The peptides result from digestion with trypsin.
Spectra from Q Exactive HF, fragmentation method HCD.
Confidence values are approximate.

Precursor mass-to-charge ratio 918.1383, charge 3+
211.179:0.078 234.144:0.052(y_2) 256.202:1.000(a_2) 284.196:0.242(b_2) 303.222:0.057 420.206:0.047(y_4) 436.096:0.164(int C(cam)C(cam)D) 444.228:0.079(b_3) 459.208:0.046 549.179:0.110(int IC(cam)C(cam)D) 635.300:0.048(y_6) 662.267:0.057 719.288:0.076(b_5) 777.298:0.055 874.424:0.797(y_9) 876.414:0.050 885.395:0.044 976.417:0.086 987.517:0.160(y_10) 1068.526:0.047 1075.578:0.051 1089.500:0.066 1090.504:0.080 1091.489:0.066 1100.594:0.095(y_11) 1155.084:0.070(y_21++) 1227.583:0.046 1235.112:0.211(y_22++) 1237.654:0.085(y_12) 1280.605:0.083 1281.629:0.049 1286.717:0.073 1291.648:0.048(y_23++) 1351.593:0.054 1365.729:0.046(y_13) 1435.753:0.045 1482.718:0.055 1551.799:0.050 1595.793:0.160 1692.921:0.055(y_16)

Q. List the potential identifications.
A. (cam)-LIC(cam)C(cam)DILDVLDKHLIPAANTGESK
Confidence in the match: 85%

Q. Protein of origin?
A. 14-3-3 protein epsilon (YWHAE, P62258), residues 95 to 118.

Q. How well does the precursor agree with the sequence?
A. Referenced to the computed m/z of 918.1385, the error is -0.2 ppm.